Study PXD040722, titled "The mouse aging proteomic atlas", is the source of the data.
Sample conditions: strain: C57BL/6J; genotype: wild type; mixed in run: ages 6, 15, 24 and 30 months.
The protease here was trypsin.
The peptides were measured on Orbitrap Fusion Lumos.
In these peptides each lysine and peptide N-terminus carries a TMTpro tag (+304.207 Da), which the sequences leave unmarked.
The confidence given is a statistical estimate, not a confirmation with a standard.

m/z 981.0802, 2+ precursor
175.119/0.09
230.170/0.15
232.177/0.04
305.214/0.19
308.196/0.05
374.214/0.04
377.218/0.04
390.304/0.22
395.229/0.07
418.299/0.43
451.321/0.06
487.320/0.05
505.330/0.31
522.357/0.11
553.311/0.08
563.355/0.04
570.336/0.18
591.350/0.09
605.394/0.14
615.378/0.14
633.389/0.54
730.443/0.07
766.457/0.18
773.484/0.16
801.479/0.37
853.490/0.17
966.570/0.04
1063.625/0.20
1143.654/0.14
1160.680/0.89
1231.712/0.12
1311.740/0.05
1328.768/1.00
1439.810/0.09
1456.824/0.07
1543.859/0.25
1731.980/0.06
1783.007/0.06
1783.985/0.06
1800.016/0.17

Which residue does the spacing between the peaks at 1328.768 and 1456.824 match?
A residue mass of 128.059, that of glutamine (Q), matches the observed gap of 128.056.

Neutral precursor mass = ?
Subtract 1.00728 from the m/z and multiply the result by 2: 1960.146 Da.

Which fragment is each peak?
y13: 1328.768
y11: 1160.680
b3: 633.389
b1: 418.299
b5: 801.479
b2: 505.330
y15: 1543.859
a1: 390.304
y10: 1063.625
intact tag: 305.214
y7: 766.457
y5: 570.336
y8: 853.490
a5: 773.484
y11-NH3: 1143.654
b3-H2O: 615.378
a3: 605.394
y12: 1231.712
PPISPV internal: 591.350
y1: 175.119
y14-NH3: 1439.810
y5-NH3: 553.311
b4: 730.443
PPIS internal: 395.229
y14: 1456.824
PPI internal: 308.196
b2-H2O: 487.320
y13-NH3: 1311.740
y3: 374.214
y9: 966.570

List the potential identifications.
1) LSQPAPPISPVPVAQR | 0.99

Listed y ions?
y1, y3, y5, y7, y8, y9, y10, y11, y12, y13, y14 and y15.

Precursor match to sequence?
Theoretical m/z 981.0788; mass error +1.4 ppm.